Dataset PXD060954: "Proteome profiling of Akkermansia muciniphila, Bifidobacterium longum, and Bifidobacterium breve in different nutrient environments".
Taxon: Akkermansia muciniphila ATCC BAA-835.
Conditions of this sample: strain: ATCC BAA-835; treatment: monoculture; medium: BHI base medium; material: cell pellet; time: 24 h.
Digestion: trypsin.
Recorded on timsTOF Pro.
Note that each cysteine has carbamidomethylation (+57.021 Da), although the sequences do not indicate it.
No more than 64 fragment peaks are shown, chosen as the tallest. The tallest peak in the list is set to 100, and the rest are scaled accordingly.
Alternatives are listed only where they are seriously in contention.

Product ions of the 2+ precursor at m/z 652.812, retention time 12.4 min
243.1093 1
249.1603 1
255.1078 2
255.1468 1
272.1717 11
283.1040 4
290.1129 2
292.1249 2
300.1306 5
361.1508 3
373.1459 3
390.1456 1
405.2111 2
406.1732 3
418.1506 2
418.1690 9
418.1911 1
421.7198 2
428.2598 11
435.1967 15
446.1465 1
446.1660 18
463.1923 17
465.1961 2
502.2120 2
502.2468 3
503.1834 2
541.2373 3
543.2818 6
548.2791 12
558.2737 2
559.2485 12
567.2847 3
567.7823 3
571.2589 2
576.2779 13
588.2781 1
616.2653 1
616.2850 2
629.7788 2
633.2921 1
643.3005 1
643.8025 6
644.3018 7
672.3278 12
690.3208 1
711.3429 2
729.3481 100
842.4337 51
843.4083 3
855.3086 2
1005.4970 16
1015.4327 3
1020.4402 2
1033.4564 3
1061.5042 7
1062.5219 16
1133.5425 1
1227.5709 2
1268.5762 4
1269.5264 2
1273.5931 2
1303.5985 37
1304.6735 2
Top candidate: GNAGYIGEDGVPR 0.99
PTMs: none
Elemental formula: C55H85N17O20
Calculated mass: 1303.6157 Da
Share of listed intensity explained: 76%
Cleavages seen: 9 of 12
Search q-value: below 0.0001
Protein: 1,4-dihydroxy-2-naphthoyl-CoA synthase (menB, B2UMY4)
Protein positions: 82-94
Species: Akkermansia muciniphila
Residues whose order the peaks leave open: G1-N2, G10-V11, P12-R13
Annotated peaks: 729.3481 = y7 | 842.4337 = y8 | 446.1660 = b5-NH3 | 463.1923 = b5 | 1005.4970 = y9 | 1062.5219 = y10 | 435.1967 = a5 | 576.2779 = b6 | 559.2485 = b6-NH3 | 672.3278 = y6 | 548.2791 = a6 | 272.1717 = y2 | 428.2598 = y4 | 644.3018 = p-NH3^2 | 543.2818 = y5 | 643.8025 = p-H2O^2 | 300.1306 = b4 | 283.1040 = b4-NH3 | 406.1732 = int NAGY | 567.7823 = y11^2 M+1 | 1033.4564 = b11 | 567.2847 = y11^2 | 1015.4327 = b11-H2O | 405.2111 = int AGYI | 421.7198 = y8^2 | 558.2737 = b6-H2O | 711.3429 = y7-H2O | 633.2921 = b7 | 616.2653 = b7-NH3 | 1133.5425 = y11 | 243.1093 = b3 | 255.1468 = y2-NH3